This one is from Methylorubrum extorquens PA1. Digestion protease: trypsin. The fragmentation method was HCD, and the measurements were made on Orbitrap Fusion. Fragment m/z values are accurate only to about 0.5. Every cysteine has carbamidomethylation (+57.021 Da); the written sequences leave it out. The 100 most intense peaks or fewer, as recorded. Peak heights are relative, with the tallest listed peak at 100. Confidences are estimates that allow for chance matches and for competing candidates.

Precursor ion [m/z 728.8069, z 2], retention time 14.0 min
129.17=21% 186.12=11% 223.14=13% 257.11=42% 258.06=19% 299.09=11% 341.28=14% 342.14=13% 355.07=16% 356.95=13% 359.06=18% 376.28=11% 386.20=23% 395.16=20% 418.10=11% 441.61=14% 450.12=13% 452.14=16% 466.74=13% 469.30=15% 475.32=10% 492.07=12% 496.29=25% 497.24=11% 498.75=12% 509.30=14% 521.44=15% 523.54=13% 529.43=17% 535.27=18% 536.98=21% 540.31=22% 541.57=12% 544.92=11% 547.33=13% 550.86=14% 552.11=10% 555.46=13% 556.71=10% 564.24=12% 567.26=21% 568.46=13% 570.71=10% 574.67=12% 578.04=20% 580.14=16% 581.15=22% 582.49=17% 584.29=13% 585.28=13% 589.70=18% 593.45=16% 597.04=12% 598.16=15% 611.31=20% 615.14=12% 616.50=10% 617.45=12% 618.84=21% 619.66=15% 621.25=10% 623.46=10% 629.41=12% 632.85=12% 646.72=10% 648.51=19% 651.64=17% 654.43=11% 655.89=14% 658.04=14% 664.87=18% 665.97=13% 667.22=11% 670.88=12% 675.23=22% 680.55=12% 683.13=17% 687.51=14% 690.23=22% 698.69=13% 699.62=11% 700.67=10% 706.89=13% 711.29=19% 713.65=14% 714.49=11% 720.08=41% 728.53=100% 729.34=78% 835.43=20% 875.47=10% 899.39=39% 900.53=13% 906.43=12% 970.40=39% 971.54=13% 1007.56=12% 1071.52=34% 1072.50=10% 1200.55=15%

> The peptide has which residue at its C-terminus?
The residue is lysine (K).

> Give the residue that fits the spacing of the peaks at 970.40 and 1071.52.
The spacing of 101.12 matches threonine (T), whose residue mass is 101.05.

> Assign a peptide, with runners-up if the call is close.
AGQETACQDTM[+15.9949]TK
Match confidence: confident, 99%
Alternative assignments: none found

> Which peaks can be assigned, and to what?
395.16 y3+ +M[+15.9949]TK, 496.29 y4+ +T, 611.31 y5+ +D, 899.39 y7+ +CQ, 970.40 y8+ +A, 1071.52 y9+ +T, 1200.55 y10+ +E, 664.87 y11++ +Q, 257.11 b3+ +AGQ, 386.20 b4+ +E, 540.31 b6-H2O+, 129.17 b2+ or y1-H2O+, 720.08 precursor-H2O++, 497.24 y4+ isotope, 900.53 y7+ isotope, 971.54 y8+ isotope, 1072.50 y9+ isotope